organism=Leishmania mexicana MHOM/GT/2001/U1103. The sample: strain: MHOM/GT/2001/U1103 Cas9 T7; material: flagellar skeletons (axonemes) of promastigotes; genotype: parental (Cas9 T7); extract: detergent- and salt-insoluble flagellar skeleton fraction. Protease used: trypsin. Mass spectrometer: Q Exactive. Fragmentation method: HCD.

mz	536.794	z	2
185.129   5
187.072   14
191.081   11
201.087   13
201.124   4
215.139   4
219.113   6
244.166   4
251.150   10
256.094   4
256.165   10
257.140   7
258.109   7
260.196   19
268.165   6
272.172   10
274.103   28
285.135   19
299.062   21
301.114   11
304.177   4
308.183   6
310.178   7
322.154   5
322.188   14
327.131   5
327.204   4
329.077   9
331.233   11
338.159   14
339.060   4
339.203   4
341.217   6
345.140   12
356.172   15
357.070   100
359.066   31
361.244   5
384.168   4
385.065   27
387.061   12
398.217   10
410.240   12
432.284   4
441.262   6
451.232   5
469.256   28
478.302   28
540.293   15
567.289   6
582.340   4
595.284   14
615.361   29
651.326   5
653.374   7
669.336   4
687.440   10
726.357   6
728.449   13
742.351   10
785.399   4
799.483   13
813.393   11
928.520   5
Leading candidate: SGEALHFALK
Confidence: high, 99%
Other contenders: n/a
Mods: none
Calculated mass: 1071.5713 Da
Intensity explained: 38%
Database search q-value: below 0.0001
Protein match: Paraflagellar rod component (LMXM_36_4230, E9ATK7)
Position in protein: 986-995
Protein's organism: Leishmania mexicana
Precursor neutral mass: 1071.573 Da
Peak labels:
185.129   5 "unknown"
187.072   14 "unknown"
191.081   11 "unknown"
201.087   13 "unknown"
201.124   4 "unknown"
215.139   4 "unknown"
219.113   6 "unknown"
244.166   4 "unknown"
251.150   10 "unknown"
256.094   4 "b3-H2O"
256.165   10 "unknown"
257.140   7 "unknown"
258.109   7 "int. GEA"
260.196   19 "y2"
268.165   6 "unknown"
272.172   10 "unknown"
274.103   28 "b3"
285.135   19 "unknown"
299.062   21 "unknown"
301.114   11 "unknown"
304.177   4 "unknown"
308.183   6 "y5^2"
310.178   7 "unknown"
322.154   5 "unknown"
322.188   14 "int. ALH"
327.131   5 "b4-H2O"
327.204   4 "unknown"
329.077   9 "unknown"
331.233   11 "y3"
338.159   14 "unknown"
339.060   4 "unknown"
339.203   4 "unknown"
341.217   6 "unknown"
345.140   12 "b4"
356.172   15 "int. HFA"
357.070   100 "unknown"
359.066   31 "unknown"
361.244   5 "unknown"
384.168   4 "unknown"
385.065   27 "unknown"
387.061   12 "unknown"
398.217   10 "int. LHF"
410.240   12 "unknown"
432.284   4 "unknown"
441.262   6 "unknown"
451.232   5 "int. EALH"
469.256   28 "int. ALHF"
478.302   28 "y4"
540.293   15 "unknown"
567.289   6 "a6"
582.340   4 "unknown"
595.284   14 "b6"
615.361   29 "y5"
651.326   5 "unknown"
653.374   7 "unknown"
669.336   4 "unknown"
687.440   10 "unknown"
726.357   6 "unknown"
728.449   13 "y6"
742.351   10 "b7"
785.399   4 "unknown"
799.483   13 "y7"
813.393   11 "b8"
928.520   5 "y8"